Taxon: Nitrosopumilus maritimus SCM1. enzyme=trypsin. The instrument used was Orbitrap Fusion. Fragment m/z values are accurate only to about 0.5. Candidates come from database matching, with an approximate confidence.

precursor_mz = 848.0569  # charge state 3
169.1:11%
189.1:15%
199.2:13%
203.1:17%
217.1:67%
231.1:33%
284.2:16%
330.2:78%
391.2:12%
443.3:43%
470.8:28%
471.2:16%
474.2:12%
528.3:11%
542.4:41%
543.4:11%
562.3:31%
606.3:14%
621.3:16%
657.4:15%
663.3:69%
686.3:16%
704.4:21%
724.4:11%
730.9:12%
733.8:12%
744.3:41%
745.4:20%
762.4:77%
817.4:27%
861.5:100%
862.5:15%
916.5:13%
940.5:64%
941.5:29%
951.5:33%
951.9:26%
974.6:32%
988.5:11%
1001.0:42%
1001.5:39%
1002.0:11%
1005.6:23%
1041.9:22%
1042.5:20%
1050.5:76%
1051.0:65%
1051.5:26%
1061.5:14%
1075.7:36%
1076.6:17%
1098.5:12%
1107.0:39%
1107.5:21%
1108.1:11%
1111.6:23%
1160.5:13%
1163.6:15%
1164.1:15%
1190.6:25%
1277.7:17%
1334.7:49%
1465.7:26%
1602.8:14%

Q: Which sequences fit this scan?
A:
#1 SELIVVSGHYDC(cam)AGNPVSDEEHK	99%

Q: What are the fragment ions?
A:
330.2 → b3
1050.5 → y19^2
217.1 → b2
940.5 → y8
443.3 → b4
1001.0 → y18^2 or b19^2
744.3 → y6
542.4 → b5 or y4
1107.0 → y20^2
951.5 → y17^2
941.5 → y8+i
470.8 → y8^2
1111.6 → y10
1041.9 → y19-NH3^2 or y19-H2O^2
745.4 → y6+i
284.2 → y2
189.1 → a2
1163.6 → y21^2
657.4 → y5
1602.8 → b15

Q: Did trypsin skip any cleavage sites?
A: No, none.

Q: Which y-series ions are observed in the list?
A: y2, y5, y6, y8, y10, y17, y19, y20 and y21.

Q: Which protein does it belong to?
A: Uncharacterized protein (Nmar_0571, A9A254), residues 68 to 90.

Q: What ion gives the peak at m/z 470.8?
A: m/z 470.8 is due to y8^2, that is, the last 8 residues (PVSDEEHK), charge 2+.